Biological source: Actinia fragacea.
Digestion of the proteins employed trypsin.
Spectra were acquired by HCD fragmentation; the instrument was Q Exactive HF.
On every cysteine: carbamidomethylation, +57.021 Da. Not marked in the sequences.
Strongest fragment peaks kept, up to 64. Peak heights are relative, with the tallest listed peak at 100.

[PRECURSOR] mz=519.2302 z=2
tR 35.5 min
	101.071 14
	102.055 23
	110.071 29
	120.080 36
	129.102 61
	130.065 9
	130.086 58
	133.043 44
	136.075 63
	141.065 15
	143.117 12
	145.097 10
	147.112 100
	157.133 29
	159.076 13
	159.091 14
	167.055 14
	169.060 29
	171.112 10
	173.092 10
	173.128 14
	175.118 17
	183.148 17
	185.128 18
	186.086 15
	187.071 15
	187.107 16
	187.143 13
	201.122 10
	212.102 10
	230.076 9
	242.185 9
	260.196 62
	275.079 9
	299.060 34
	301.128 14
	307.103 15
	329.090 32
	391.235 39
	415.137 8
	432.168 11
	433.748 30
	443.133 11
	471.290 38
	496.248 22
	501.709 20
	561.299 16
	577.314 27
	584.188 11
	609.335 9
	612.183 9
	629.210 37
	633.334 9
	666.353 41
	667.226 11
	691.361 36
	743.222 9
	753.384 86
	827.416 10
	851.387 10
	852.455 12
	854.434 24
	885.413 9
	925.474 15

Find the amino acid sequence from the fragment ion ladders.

Precursor (2+) at m/z 519.2302: neutral mass 1036.446 Da.

The y series goes from the C-terminus, and its starting value is water plus a proton (19.018):
y1 147.112: +128.094 = K
y2 260.196: +113.084 = L/I
y3 391.235: +131.039 = M
y4 577.314: +186.079 = W
y5 691.361: +114.047 = N
y6 851.387: +160.026 = C(+57.02)
Last y -> MH+ (whole peptide): 186.07 = a gap that may be W, or A + D, or E + G (this step gives no order)

The steps fix [186.07]CNWMLK, where a mass stands for residues that they leave open. Leu and Ile weigh the same, so both are written L.

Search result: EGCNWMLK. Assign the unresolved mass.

- EG: calculated 186.064, observed 186.07
Calculated mass 1036.447 Da; observed 1036.446 Da.

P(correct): 99%
Matched peaks: 102.055 [a_1]; 129.102 [y_1-H2O]; 130.086 [y_1-NH3]; 133.043 [imm C(cam)]; 147.112 [y_1]; 159.076 [a_2]; 159.091 [imm W]; 169.060 [b_2-H2O]; 187.071 [b_2]; 242.185 [y_2-H2O]; 260.196 [y_2]; 329.090 [b_3-H2O]; 391.235 [y_3]; 432.168 [internal-NWM]; 443.133 [b_4-H2O]; 577.314 [y_4]; 629.210 [b_5-H2O]; 691.361 [y_5]; 851.387 [y_6]